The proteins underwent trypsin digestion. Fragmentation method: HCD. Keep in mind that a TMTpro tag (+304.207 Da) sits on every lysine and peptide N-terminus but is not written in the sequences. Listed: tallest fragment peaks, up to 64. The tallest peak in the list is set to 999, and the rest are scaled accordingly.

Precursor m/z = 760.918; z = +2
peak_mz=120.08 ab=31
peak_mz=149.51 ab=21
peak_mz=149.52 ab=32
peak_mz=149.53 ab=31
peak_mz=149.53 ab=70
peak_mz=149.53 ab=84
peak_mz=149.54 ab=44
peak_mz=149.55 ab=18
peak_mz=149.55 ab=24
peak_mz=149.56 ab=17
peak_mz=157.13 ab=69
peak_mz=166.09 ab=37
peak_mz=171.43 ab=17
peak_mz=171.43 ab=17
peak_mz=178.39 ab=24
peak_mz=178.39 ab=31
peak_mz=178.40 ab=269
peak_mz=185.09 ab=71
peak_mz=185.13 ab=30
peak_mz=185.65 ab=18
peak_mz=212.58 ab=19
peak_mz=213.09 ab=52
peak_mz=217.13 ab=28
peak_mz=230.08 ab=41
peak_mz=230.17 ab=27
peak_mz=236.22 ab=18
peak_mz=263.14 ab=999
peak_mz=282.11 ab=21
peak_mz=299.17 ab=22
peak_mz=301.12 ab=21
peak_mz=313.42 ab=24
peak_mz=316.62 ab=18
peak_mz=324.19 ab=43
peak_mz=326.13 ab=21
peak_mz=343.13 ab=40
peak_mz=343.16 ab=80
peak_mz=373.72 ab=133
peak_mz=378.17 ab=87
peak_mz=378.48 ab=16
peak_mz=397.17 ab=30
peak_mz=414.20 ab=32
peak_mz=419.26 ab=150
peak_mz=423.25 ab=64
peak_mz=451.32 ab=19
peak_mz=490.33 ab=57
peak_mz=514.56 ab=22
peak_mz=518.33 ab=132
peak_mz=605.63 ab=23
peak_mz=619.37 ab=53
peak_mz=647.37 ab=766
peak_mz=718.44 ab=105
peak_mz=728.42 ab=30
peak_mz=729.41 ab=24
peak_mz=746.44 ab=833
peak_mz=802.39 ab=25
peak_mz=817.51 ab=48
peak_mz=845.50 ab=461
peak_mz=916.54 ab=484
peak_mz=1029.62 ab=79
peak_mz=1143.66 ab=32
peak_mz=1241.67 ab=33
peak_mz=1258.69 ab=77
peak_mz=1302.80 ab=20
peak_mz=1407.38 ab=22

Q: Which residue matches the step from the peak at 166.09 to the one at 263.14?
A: The residue mass of proline (P) is 97.05, which matches the gap of 97.05.

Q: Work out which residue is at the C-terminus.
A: The residue is phenylalanine (F).

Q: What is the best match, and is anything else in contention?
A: NVEVVALNDPF
Confidence in the match: 99%

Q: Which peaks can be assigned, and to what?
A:
- 120.08: immonium F
- 157.13: internal AL-CO
- 166.09: y1
- 185.09: internal DP-CO
- 185.13: internal AL
- 213.09: internal DP
- 230.08: internal ND
- 263.14: y2
- 299.17: internal ALN
- 343.16: internal LND
- 378.17: y3
- 414.20: internal ALND
- 419.26: b1
- 490.33: a2
- 518.33: b2
- 619.37: a3
- 647.37: b3
- 718.44: a4
- 728.42: b4-H2O
- 729.41: b4-NH3
- 746.44: b4
- 817.51: a5
- 845.50: b5
- 916.54: b6
- 1029.62: b7
- 1143.66: b8
- 1241.67: b9-NH3
- 1258.69: b9

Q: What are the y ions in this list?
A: y1, y2 and y3.